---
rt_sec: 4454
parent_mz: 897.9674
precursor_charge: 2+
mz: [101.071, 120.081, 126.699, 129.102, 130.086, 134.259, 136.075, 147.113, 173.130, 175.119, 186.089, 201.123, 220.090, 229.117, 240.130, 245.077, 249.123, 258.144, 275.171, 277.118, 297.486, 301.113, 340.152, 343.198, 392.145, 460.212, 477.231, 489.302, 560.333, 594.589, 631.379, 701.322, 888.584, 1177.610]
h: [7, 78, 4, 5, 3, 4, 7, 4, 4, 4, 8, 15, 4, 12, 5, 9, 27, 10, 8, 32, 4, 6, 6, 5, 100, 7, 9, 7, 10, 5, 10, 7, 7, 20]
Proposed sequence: FEDLLGQDFVAATLQK
Probability: 0.99
Molecular formula: C82H127N19O26
Monoisotopic mass: 1793.9200 Da
Precursor mass error: +0.2 ppm
Share of listed intensity explained: 80%
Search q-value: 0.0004
Precursor neutral mass: 1793.920 Da
Residues the ladder does not order: F1-E2, G6-V10, T13-L14
Peak annotations: 392.145 b3 | 120.081 Imm-F | 277.118 b2 | 249.123 a2 | 1177.610 y11 | 201.123 internal-DL-CO | 229.117 internal-DL | 631.379 y6 | 258.144 y2-NH3 | 245.077 internal-ED | 186.089 internal-GQ | 275.171 y2 | 489.302 y4 | 101.071 Imm-Q | 301.113 internal-GQD | 343.198 internal-TLQ | 129.102 y1-H2O | 147.113 y1 | 130.086 y1-NH3

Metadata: Sample details: material: cell pellet. Proteins were proteolysed with trypsin. The spectra were recorded on Q Exactive.